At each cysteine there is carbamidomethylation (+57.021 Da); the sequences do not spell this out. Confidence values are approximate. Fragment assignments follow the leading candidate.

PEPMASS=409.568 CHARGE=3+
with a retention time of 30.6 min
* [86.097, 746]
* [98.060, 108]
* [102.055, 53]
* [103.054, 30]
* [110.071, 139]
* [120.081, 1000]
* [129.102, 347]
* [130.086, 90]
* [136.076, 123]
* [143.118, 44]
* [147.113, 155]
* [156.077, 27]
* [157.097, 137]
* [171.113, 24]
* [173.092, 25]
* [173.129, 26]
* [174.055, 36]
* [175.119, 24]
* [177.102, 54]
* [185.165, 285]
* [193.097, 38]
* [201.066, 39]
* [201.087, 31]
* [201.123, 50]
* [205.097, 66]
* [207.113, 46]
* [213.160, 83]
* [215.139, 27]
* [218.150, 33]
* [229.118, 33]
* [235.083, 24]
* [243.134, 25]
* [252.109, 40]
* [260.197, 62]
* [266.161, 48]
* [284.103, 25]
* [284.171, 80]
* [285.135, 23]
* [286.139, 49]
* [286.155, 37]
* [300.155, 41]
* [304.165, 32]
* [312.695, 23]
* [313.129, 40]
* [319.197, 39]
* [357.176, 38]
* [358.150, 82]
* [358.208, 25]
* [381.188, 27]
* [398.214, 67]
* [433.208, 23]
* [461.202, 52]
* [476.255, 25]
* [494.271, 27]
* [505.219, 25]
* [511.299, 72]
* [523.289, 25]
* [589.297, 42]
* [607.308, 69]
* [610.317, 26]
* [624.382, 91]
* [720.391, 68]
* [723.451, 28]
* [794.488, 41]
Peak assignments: y1 +K = 147.113, y2 +H = 284.171, y3 +N = 398.214, y4 +L = 511.299, y5 +L = 624.382, y5++ = 312.695, y6 +V = 723.451, y7 +A = 794.488, b2 +FG = 205.097, b3 +V = 304.165, b4 +E = 433.208, y1-H2O = 129.102, y1-NH3 = 130.086, y2-H2O = 266.161, y3-NH3 = 381.188, y4-NH3 = 494.271, b3-H2O = 286.155, a2 = 177.102, int. AV-CO = 143.118, int. GV = 157.097, int. AV = 171.113, int. EA-CO = 173.092, int. VL-CO = 185.165, int. EA = 201.087, int. VE-CO = 201.123, int. VL = 213.160, int. VE = 229.118, int. NH = 252.109, int. GVE = 286.139, int. VEA = 300.155, int. GVEA = 357.176, immonium L/I = 86.097, immonium E = 102.055, immonium H = 110.071, immonium F = 120.081
Assignment: FGVEAVLLNHK
P(correct): 99%
Alternative assignments: none found
Modifications: none
Elemental formula: C57H91N15O15
Share of listed intensity explained: 77%
Bonds covered: 9 of 10
Source protein: Uncharacterized protein (VSAL_I2060, B6EHT2)
Organism: Aliivibrio salmonicida
Measured neutral mass: 1225.682 Da

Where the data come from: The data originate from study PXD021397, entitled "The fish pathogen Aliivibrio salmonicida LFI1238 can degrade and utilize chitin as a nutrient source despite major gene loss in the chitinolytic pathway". The sample originates from Aliivibrio salmonicida LFI1238. Sample details: strain: LFI1238; medium: minimal medium with 1% beta-chitin as sole carbon source; time: mid-exponential phase. Protein digestion was performed with trypsin. Note that the data were acquired on Q Exactive with HCD fragmentation.